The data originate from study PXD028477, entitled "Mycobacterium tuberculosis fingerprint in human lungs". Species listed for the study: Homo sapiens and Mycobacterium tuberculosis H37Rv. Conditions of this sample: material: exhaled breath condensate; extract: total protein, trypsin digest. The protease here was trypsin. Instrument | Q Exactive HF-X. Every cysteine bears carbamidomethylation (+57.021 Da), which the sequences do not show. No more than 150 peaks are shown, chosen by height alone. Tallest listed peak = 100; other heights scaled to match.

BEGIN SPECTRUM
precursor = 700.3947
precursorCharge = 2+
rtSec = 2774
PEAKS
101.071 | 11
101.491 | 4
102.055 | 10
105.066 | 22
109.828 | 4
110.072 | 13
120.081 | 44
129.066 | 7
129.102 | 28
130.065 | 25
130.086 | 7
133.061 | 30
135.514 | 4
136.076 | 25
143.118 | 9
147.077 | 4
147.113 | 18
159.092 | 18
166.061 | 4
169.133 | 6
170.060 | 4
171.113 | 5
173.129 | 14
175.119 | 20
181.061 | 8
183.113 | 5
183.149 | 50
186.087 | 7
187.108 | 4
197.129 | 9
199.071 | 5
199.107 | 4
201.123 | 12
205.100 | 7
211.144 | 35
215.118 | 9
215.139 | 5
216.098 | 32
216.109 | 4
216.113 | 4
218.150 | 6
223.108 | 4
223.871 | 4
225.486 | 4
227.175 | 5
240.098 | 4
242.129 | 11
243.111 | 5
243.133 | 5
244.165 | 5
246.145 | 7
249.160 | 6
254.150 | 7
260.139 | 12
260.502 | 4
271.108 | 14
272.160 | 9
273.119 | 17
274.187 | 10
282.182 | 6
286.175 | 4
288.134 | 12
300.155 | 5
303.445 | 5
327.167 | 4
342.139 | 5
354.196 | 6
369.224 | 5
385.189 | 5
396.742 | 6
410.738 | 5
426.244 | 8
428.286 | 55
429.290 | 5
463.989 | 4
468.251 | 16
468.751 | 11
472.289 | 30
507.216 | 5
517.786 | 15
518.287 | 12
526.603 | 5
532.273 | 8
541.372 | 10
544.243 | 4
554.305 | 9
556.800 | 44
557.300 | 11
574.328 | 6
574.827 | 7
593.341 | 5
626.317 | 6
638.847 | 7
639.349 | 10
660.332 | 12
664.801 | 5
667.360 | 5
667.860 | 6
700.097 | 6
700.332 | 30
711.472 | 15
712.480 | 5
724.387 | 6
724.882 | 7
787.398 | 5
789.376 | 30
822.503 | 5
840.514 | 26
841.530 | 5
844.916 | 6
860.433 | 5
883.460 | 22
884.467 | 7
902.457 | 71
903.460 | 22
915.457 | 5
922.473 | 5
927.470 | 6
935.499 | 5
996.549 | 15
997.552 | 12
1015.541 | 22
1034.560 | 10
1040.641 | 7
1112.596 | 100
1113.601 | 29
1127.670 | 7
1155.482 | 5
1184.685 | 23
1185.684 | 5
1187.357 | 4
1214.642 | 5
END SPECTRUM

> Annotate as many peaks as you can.
Imm-Q at 101.071 | Imm-E at 102.055 | y1-H2O at 129.102 | y1-NH3 at 130.086 | y1 at 147.113 | b2-NH3 at 199.071 | y2-NH3 at 201.123 | b2 at 216.098 | y2 at 218.150 | b3 at 273.119 | b4-H2O at 342.139 | y4 at 428.286 | y4 isotope at 429.290 | y5 at 541.372 | y7 at 711.472 | y7 isotope at 712.480 | y8-H2O at 822.503 | y8 at 840.514 | y10 at 1040.641 | y11 at 1127.670 | y12 at 1184.685 | y12 isotope at 1185.684

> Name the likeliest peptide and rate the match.
SQGSTVEGILPIAK [99%]
Probable second peptide in the scan: WTPILEQEEVR/2 at m/z 700.37, with y1 at 175.119 | y2 at 274.187 | b2 at 288.134 | b3 at 385.189 | y4 at 532.273 | y5 at 660.332 | y6 at 789.376 | y7 at 902.457 | y8 at 1015.541 | y9 at 1112.596